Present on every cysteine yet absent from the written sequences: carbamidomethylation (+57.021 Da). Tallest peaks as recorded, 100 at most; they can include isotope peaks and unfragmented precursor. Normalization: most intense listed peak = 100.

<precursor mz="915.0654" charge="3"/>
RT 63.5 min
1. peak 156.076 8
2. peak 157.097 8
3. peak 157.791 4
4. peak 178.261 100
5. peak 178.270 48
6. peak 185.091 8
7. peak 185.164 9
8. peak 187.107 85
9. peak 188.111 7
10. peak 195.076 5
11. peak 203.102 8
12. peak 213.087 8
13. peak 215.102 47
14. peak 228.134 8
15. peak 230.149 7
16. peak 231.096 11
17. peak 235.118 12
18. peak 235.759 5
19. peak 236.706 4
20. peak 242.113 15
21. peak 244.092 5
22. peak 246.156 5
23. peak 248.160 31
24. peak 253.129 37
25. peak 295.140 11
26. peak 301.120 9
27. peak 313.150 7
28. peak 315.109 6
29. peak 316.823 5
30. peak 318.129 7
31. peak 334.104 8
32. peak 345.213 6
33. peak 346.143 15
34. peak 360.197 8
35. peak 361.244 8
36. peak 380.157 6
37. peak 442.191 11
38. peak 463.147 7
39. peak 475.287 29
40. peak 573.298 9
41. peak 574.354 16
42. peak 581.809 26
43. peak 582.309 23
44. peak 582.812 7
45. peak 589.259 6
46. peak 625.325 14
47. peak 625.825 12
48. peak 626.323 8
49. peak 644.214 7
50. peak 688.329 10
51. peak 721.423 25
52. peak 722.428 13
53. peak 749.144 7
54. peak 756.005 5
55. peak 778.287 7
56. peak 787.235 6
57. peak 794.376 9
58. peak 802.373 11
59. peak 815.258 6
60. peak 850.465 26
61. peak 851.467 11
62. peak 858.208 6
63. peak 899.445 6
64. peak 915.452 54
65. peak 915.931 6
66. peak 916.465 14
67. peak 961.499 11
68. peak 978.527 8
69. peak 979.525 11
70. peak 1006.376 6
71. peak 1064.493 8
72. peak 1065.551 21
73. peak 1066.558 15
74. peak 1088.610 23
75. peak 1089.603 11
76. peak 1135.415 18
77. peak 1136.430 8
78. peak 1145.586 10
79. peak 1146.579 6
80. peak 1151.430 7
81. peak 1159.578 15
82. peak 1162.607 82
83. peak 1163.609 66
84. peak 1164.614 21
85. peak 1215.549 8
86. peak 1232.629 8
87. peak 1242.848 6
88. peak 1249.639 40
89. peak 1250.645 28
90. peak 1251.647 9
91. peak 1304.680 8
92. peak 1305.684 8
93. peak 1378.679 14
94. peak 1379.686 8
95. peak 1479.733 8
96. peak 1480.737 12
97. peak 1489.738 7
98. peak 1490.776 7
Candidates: {"DVMSDETNNEETESPSQEFVNITK": 0.99}
Mods: none
Error: -2.6 ppm
Matched intensity: 62%
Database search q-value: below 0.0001
Matched peaks: internal-SP-CO = 157.097; internal-SP = 185.091; a2 = 187.107; a2 13C = 188.111; internal-ET-CO = 203.102; internal-ET-H2O = 213.087; b2 = 215.102; internal-NI = 228.134; y2-H2O = 230.149; internal-ET = 231.096; internal-NE = 244.092; y2 = 248.160; internal-PSQ-H2O = 295.140; internal-PSQ = 313.150; internal-TES = 318.129; internal-MSD = 334.104; b3 = 346.143; y3 = 361.244; internal-PSQE = 442.191; internal-MSDE = 463.147; y4 = 475.287; y10-NH3(2+) = 573.298; y5 = 574.354; y10(2+) = 581.809; y10(2+) 13C = 582.309; y10(2+) 13C2 = 582.812; internal-PSQEF = 589.259; y11(2+) = 625.325; y11(2+) 13C = 625.825; y11(2+) 13C2 = 626.323; internal-PSQEFV = 688.329; y6 = 721.423; y6 13C = 722.428; b7 = 778.287; y7 = 850.465; y7 13C = 851.467; y8-NH3 = 961.499; y8 = 978.527; b9 = 1006.376; y9 = 1065.551; y9 13C = 1066.558; b10 = 1135.415; y10-NH3 = 1145.586; y10 = 1162.607; y10 13C = 1163.609; y10 13C2 = 1164.614; y11 = 1249.639; y11 13C = 1250.645; y11 13C2 = 1251.647; y12 = 1378.679; y12 13C = 1379.686; y13 = 1479.733; y13 13C = 1480.737

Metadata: Recorded for this sample: organism: Papio (baboon). The enzyme used for digestion was trypsin. Instrument: Orbitrap Fusion Lumos (fragmentation by HCD).